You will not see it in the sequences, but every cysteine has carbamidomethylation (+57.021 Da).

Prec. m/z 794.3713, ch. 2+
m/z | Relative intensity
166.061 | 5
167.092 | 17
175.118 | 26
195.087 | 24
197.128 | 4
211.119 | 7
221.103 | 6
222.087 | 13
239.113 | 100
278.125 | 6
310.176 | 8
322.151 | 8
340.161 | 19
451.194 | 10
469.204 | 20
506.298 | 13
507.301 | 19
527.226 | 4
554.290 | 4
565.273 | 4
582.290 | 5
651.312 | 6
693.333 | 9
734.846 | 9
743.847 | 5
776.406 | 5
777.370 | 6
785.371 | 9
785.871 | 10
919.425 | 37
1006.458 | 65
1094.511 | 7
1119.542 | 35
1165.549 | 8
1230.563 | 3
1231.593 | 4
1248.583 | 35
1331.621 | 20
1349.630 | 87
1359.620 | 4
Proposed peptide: THTEISPEQQFDR - high, 99%
From protein: Endosomal/lysosomal proton channel TMEM175 (TMEM175, Q9BSA9) | Species: Homo sapiens | Measured neutral mass: 1586.728 Da | Specificity: one end was not made by the enzyme | Order not fixed by the main ion series: P7-E8, Q10-D12
Annotated peaks: 175.118 y1 +R, 565.273 y4 +QFD, 693.333 y5 +Q, 919.425 y7 +PE, 1006.458 y8 +S, 1119.542 y9 +I, 1248.583 y10 +E, 1349.630 y11 +T, 743.847 y12 2+ +H, 239.113 b2 +TH, 340.161 b3 +T, 469.204 b4 +E, 582.290 b5 +I, 1230.563 y10-H2O, 1331.621 y11-H2O, 734.846 y12-H2O 2+, 221.103 b2-H2O, 322.151 b3-H2O, 451.194 b4-H2O, 651.312 b6-H2O, 211.119 a2, 554.290 a5, 785.371 p-H2O 2+, 785.871 p-H2O 2+ 13C

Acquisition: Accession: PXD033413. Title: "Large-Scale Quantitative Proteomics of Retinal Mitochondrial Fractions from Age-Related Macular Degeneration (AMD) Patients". Derived from Homo sapiens. The sample: material: retinal pigment epithelium, organelle-enriched fraction; clinical group: early AMD (Minnesota Grading System stage 2). The enzyme used for digestion was trypsin. Spectrometer: Orbitrap Fusion Lumos.